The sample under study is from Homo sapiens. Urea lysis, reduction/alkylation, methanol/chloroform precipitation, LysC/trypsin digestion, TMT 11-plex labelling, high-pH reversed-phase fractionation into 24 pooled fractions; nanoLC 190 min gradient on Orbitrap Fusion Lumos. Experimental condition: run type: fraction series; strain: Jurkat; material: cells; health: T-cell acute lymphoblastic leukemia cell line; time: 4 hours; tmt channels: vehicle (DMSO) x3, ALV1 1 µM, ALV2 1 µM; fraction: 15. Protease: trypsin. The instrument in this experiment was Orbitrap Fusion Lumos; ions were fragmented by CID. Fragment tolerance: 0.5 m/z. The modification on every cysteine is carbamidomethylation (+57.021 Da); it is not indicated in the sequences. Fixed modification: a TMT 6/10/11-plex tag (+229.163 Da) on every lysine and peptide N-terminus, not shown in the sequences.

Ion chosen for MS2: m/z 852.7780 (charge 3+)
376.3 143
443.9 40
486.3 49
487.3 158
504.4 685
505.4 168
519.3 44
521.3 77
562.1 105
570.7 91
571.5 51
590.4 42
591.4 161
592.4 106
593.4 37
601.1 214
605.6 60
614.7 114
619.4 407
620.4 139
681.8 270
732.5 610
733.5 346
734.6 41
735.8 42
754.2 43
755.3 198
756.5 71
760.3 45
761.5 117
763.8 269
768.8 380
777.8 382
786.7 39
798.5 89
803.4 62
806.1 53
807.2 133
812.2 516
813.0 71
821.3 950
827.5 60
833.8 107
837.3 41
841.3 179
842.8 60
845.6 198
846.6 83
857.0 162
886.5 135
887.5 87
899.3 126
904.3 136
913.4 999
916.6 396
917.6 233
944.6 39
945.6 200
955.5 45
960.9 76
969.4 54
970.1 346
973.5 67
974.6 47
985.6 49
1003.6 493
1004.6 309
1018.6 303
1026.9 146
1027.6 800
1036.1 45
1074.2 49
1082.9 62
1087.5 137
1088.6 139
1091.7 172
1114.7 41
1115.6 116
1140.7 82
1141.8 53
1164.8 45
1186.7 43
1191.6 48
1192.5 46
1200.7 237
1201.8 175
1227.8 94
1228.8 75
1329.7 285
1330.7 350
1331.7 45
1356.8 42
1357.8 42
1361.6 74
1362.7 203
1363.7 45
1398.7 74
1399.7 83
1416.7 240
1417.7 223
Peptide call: YQAYMSNLESHSAILDQK 0.99
Error: +1.0 ppm; Share of listed intensity explained: 59%; Backbone bonds with an ion: 15 of 17; Source protein: Kinetochore protein NDC80 homolog (NDC80, O14777); Position in protein: 310-327; Observed mass: 2555.312 Da; Stretches of unproven order: Y1-Q2, A3-Y4
Peak identities: 913.4: b14^2+; 821.3: b12^2+; 504.4: y2; 732.5: y4; 1003.6: y7; 619.4: y3; 916.6: y6; 777.8: b11^2+; 733.5: y4 isotope; 1004.6: y7 isotope; 1018.6: y16^2+; 1329.7: b9; 1416.7: b10; 1200.7: b8; 917.6: y6 isotope; 1417.7: b10 isotope; 845.6: y5; 755.3: b4; 1201.8: b8 isotope; 505.4: y2 isotope; 487.3: y2-NH3 or b6^2+; 1026.9: b16^2+; 376.3: y1; 620.4: y3 isotope; 1087.5: b7; 886.5: b5; 614.7: y9^2+; 1227.8: y9; 887.5: b5 isotope; 846.6: y5 isotope; 1399.7: b10-NH3; 1140.7: y8; 521.3: b2; 1228.8: y9 isotope; 1398.7: b10-H2O; 756.5: b4 isotope; 973.5: b6; 1141.8: y8 isotope; 985.6: y7-H2O; 486.3: y2-H2O; 974.6: b6 isotope; 955.5: b6-H2O; 1356.8: y10; 1357.8: y10 isotope